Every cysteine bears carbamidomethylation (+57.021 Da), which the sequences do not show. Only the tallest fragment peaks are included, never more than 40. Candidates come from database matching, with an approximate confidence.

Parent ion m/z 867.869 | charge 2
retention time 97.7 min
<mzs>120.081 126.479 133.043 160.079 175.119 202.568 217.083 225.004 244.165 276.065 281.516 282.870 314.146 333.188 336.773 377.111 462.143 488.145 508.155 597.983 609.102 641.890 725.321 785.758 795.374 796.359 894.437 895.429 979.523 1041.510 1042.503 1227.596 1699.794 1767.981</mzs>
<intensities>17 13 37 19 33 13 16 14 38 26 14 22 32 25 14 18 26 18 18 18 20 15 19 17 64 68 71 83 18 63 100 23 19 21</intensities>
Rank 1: MTCDWFVANYNSAR
Conf.: fairly confident
Mods: only the fixed ones
Backbone bonds with an ion: 6 of 13
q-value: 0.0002
From protein: GDP-L-fucose synthase (GFUS, A0A671UV42)
Position in protein: 382-395
Order not shown by the fragments: M1-D4, A8-N11, S12-A13
Fragment assignments: 175.119 -> y1 +R | 333.188 -> y3 +SA | 795.374 -> y7 | 894.437 -> y8 +V | 1041.510 -> y9 +F | 1227.596 -> y10 +W | 508.155 -> b4 | 377.111 -> internal TCD | 462.143 -> internal CDW | 120.081 -> imm F | 133.043 -> imm C(cam)

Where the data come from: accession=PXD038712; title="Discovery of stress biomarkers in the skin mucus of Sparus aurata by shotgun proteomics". This sample is of Sparus aurata origin. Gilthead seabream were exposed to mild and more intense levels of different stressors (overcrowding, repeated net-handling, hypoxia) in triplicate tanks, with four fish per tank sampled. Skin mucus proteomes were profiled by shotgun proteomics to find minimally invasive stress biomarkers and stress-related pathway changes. Experimental condition: material: skin mucus; treatment: hypoxia. Protein digestion was performed with trypsin. Source instrument: Q Exactive.